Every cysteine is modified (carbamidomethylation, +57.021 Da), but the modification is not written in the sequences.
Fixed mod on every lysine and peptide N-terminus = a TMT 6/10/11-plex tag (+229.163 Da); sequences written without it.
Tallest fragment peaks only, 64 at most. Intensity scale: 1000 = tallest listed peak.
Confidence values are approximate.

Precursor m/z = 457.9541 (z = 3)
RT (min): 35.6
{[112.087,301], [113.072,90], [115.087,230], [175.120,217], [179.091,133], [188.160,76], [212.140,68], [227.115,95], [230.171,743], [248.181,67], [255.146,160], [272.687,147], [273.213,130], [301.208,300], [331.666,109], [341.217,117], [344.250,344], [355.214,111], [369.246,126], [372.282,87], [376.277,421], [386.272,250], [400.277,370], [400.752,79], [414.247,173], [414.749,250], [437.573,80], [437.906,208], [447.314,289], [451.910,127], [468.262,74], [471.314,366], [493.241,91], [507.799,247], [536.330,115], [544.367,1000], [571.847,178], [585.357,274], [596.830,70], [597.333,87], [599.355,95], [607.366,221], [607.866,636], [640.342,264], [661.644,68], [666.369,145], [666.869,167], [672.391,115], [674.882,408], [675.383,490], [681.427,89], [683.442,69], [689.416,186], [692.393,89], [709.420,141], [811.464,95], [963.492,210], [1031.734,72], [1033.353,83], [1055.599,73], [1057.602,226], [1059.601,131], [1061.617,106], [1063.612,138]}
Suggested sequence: AVANSRPAK
Posterior probability: 99%
Molecular formula: C54[13C]8H108N16[15N]2O16
Theoretical neutral mass: 1370.8400 Da
Explained intensity: 40%
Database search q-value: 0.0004
Taxon: Mus musculus
Ion assignments:
y3 544.37
whole tag 230.17
y1 376.28
b2 400.28
b3 471.31
imm. R-NH3 112.09
b1 301.21
y2 447.31
b4 585.36
b6++ 414.75
y3++ 272.69
a1 273.21
b5 672.39
y8++ 536.33
b6-NH3 811.46
a2 372.28
y4-NH3 683.44

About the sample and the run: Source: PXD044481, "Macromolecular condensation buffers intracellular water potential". The sample analysed here came from Mus musculus. Lysis in urea, Lys-C/trypsin digestion, TMT10plex labelling, pooled, basic pH reverse-phase fractionation into 18 fractions, nanoLC-MS/MS on Q Exactive Plus, data-dependent acquisition. Sample conditions: material: primary lung fibroblasts; tmt channels: control, hypoosmotic, hyperosmotic, low temperature, high temperature (duplicates) mixed in one run. Proteins were proteolysed with trypsin. Peptide fragmentation: HCD.